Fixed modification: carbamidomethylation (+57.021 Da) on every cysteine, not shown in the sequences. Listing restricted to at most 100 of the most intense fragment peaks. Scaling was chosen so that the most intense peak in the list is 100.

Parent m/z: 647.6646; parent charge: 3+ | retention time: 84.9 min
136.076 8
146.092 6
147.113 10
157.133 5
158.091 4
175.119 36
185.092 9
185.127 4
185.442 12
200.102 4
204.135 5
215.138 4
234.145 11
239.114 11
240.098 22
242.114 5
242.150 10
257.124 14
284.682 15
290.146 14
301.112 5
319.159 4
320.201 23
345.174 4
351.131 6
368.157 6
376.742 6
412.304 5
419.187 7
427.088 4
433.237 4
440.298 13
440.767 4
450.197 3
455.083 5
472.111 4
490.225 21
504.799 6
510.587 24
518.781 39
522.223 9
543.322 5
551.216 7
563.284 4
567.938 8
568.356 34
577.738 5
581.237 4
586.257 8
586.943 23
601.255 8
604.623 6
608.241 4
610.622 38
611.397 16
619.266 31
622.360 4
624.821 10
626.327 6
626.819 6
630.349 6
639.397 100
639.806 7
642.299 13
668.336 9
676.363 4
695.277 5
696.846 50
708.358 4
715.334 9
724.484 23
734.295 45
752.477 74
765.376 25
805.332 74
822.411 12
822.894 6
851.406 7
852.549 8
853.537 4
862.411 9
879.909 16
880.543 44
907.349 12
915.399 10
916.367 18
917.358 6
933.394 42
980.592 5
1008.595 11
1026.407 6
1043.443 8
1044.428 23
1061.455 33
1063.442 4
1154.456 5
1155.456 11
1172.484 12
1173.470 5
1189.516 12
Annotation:
mz,ion
157.133,AL-CO internal
158.091,y1-NH3
175.119,y1
185.127,AL internal
200.102,QA internal
242.150,IQ internal
257.124,QQ internal
284.682,b4 2+
290.146,y2
320.201,b5 2+
376.742,b6 2+
412.304,a3
419.187,y3
440.298,b3
440.767,b7 2+
490.225,y4
504.799,b8 2+
522.223,y9-H2O 2+
568.356,b4
586.257,y10-H2O 2+
601.255,y5-H2O
611.397,a5
619.266,y5
639.397,b5
724.484,a6
734.295,y6
752.477,b6
805.332,y7
880.543,b7
916.367,y8-NH3
933.394,y8
1008.595,b8
1043.443,y9-H2O
1044.428,y9-NH3
1061.455,y9
1172.484,y10-NH3
1189.516,y10
Candidate: [Acetyl]-RKIQALQQQADEAEDR 0.98
Modified residues: acetylation on the N-terminus
Calculated mass: 1939.9712 Da
Error: +0.4 ppm
Intensity explained: 58%
From protein: Tropomyosin alpha-4 chain (TPM4, P67936)
Precursor neutral mass: 1939.972 Da
Order taken from the database: R1-I3

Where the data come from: Sample: Homo sapiens. The sample was digested using trypsin. Fragmentation by HCD.